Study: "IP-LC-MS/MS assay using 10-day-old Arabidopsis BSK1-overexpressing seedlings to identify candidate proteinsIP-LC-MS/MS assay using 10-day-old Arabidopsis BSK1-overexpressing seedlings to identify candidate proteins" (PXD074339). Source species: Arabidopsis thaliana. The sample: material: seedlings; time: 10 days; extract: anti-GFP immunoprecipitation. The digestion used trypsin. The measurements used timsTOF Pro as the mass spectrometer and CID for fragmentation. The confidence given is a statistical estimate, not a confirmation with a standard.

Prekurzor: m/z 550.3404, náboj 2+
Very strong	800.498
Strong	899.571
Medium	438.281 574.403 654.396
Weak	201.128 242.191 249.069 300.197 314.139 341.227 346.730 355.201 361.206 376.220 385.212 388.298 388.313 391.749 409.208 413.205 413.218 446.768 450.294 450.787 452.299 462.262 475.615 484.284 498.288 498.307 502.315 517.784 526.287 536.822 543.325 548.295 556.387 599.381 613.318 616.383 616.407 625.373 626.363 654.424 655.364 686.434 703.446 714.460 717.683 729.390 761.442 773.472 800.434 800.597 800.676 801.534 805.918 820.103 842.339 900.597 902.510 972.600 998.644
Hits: {"TVVPESVLKK": "99%"}
Mods: none
Chemical formula: C50H90N12O15
Theoretical neutral mass: 1098.6649 Da
Backbone bonds with an ion: 7 of 9
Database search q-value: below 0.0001
From protein: Large ribosomal subunit protein uL30w (RPL7D, Q9LHP1)
What each peak is:
388.30 → y3
574.40 → y5
703.45 → y6
800.50 → y7
899.57 → y8
450.29 → y8(2+)
998.64 → y9
201.13 → b2
300.20 → b3
526.29 → b5
613.32 → b6
556.39 → y5-H2O
391.75 → y7-H2O(2+)
242.19 → int. LK
314.14 → int. PES
654.40 → int. PESVLK